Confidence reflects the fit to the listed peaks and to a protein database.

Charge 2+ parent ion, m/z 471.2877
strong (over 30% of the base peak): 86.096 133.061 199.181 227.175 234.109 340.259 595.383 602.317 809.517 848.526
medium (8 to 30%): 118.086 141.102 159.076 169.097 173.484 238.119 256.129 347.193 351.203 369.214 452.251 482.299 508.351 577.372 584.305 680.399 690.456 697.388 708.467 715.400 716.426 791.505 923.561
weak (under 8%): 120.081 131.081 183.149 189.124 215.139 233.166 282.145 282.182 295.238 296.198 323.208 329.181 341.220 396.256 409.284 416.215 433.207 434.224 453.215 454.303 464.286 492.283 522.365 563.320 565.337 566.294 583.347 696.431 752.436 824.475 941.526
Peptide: LLLPASLTGG
Match probability: 99%
Runners-up: none in contention
Formula: C43H76N10O13
Monoisotopic mass: 940.5593 Da
Precursor error: +1.6 ppm
Bond coverage: 6 of 9
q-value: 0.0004
Precursor neutral mass: 940.561 Da
Stretches of unproven order: P4-A5
Assignments:
mz,ion
86.096,imm L/I
131.081,int. AS-CO
133.061,y2
141.102,int. PA-CO
159.076,int. AS
169.097,int. PA
199.181,a2
215.139,int. LT
227.175,b2
234.109,y3
238.119,int. PAS-H2O
256.129,int. PAS
282.182,int. LPA
329.181,y4-H2O
340.259,b3
347.193,y4
369.214,int. LPAS
416.215,y5-H2O
434.224,y5
508.351,b5
577.372,b6-H2O
584.305,y7-H2O
595.383,b6
602.317,y7
690.456,b7-H2O
697.388,y8-H2O
708.467,b7
715.400,y8
791.505,b8-H2O
809.517,b8
848.526,b9-H2O

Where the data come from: Sampled organism(s): Homo sapiens. Conditions of this sample: run type: fraction series; strain: SK-N-MC expressing HLA-A*02:01; material: cells; health: Ewing sarcoma; treatment: untreated; extract: HLA class I peptides (bb7.2 immunoprecipitation); fraction: 6. No protease was added before measurement. Measured on Orbitrap Fusion.